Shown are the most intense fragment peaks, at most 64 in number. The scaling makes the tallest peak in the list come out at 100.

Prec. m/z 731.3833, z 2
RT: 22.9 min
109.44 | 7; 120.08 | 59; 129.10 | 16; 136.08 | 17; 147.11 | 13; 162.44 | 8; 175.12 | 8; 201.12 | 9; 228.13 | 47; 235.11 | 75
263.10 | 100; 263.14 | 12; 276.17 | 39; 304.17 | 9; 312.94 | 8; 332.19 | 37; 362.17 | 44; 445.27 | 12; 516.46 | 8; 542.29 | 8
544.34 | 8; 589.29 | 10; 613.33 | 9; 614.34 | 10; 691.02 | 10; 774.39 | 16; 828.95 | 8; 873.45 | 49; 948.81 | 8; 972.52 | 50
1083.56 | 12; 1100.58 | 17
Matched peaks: [(147.11, "y1+"), (332.19, "y3+"), (445.27, "y4+"), (544.34, "y5+"), (774.39, "y7+"), (873.45, "y8+"), (972.52, "y9+"), (1100.58, "y10+"), (263.10, "b2+"), (362.17, "b3+"), (589.29, "b5+"), (129.10, "y1-H2O+"), (201.12, "y2-NH3+"), (1083.56, "y10-NH3+"), (542.29, "y10-NH3++"), (235.11, "a2+"), (228.13, "int. VQ"), (120.08, "immonium F")]
Call: DFVQVVN(deam)DVINAK, probable
Chemical formula: C65H104N16O22; Mass error: +0.6 ppm; Bonds covered: 9 of 12; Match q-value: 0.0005; Protein: Protein CARMIL (carmil, Q95VZ3); Position in protein: 743-755; Organism: Dictyostelium discoideum; Measured neutral mass: 1460.752 Da

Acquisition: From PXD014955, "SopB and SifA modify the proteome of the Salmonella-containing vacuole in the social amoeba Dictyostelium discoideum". The study's record names Dictyostelium discoideum and Salmonella enterica subsp. enterica serovar Typhimurium str. 14028S. Sample details: fraction: gel slice 3. The sample was digested using trypsin. Instrument: Q Exactive (fragmentation by HCD).